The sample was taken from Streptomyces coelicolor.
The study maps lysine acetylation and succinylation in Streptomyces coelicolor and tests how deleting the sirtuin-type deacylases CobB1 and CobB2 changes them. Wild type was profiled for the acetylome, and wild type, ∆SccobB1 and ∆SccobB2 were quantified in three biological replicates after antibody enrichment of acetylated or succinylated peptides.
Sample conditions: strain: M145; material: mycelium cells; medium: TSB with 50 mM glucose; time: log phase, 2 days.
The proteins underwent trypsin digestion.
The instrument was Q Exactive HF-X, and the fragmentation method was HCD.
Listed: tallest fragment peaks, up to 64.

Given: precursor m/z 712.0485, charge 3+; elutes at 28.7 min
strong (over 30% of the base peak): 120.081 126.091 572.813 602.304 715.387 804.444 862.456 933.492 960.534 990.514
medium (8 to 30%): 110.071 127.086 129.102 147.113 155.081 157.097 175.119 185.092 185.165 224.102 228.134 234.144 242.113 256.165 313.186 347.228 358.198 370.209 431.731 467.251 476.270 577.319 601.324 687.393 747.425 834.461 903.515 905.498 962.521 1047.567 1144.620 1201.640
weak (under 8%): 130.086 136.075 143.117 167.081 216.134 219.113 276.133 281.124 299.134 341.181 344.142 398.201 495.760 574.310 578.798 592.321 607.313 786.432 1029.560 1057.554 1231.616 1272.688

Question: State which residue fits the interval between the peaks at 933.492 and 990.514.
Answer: They sit 57.022 apart, and that matches glycine (G) (residue mass 57.021).

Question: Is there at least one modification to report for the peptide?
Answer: Yes, as follows: acetylation on K16.

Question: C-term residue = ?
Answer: It is lysine (K).

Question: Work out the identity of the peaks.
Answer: y1 = 147.113 | y2 = 234.144 | y3 = 347.228 | y4 = 476.270 | y5 = 577.319 | y6 = 747.425 | y7 = 804.444 | y8 = 903.515 | y9 = 960.534 | y10 = 1047.567 | y11 = 1144.620 | y11^2 = 572.813 | y12 = 1201.640 | y12^2 = 601.324 | y13 = 1272.688 | b6 = 602.304 | b7 = 715.387 | b7^2 = 358.198 | b8 = 862.456 | b8^2 = 431.731 | b9 = 933.492 | b9^2 = 467.251 | b10 = 990.514 | b10^2 = 495.760 | b13 = 1231.616 | y1-H2O = 129.102 | y1-NH3 = 130.086 | y2-H2O = 216.134 | y7-H2O = 786.432 | y10-H2O = 1029.560 | y12-H2O^2 = 592.321 | b12-H2O^2 = 578.798 | b13-H2O^2 = 607.313 | a6 = 574.310 | a7 = 687.393 | a8 = 834.461 | a9 = 905.498 | a10 = 962.521 | int(PG-CO) = 127.086 | int(PG) = 155.081 | int(GV) = 157.097 | int(PS-H2O) = 167.081 | int(PS) = 185.092 | int(FA) = 219.113 | int(GPS-H2O) = 224.102 | int(GK(ac)) = 228.134 | int(GPS) = 242.113 | int(FAG) = 276.133 | int(PGGS) = 299.134 | int(PSGV) = 341.181 | int(PSGVG) = 398.201 | immonium F = 120.081 | immonium K(ac)-NH3 = 126.091 | immonium K(ac) = 143.117

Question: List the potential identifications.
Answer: RPGGSFIFAGPSGVGK(ac)TELSK [0.99]

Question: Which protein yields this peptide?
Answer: Clp-family ATP-binding protease (SCO3373, Q9S6T8), residues 540 to 560.

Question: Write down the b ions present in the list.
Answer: b6, b7, b8, b9, b10 and b13.